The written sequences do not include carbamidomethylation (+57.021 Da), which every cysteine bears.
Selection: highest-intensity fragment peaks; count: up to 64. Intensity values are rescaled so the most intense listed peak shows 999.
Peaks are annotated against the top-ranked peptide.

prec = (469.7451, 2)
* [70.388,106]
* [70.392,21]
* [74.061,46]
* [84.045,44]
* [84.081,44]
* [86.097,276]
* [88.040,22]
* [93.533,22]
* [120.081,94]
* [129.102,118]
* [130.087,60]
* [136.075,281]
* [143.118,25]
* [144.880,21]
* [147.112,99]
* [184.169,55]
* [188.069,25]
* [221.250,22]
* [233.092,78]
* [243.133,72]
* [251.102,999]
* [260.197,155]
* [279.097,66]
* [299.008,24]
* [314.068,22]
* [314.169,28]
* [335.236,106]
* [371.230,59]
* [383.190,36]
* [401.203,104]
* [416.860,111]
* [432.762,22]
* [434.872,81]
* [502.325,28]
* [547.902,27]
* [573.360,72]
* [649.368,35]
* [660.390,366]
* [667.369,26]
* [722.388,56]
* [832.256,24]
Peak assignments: y1 = 147.112, y2 = 260.197, y4 = 502.325, y5 = 573.360, y6 = 660.390, b2 = 279.097, y1-H2O = 129.102, y1-NH3 = 130.087, y3-H2O = 371.230, a1 = 88.040, a2 = 251.102, int(LE) = 243.133, int(ALE) = 314.169, int(SALE) = 401.203, imm E-H2O = 84.045, imm K-NH3 = 84.081, imm L/I = 86.097, imm Y = 136.075
Candidates, best first:
1. DYSALELK | strong
2. DYSALEIK | very weak
I/L variants: identical fragment masses.
Elemental formula: C42H67N9O15 | Calculated monoisotopic mass: 937.4757 Da | Mass error: -0.0 ppm | Matched intensity: 73% | Bond coverage: 5 of 7 | Observed mass: 937.476 Da

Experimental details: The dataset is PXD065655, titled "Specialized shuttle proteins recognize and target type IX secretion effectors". The sample analysed here came from Flavobacterium johnsoniae. Recorded for this sample: strain: CJ1827 (streptomycin-resistant derivative of ATCC 17061); material: cell lysate; medium: Casitone Yeast Extract (CYE); extract: anti-GFP co-immunoprecipitation after DSSO cross-linking. The digesting enzyme was trypsin. The instrument was Q Exactive Plus. The peak lists were processed by MaxQuant, which moves fragments of known charge to their 1+ m/z.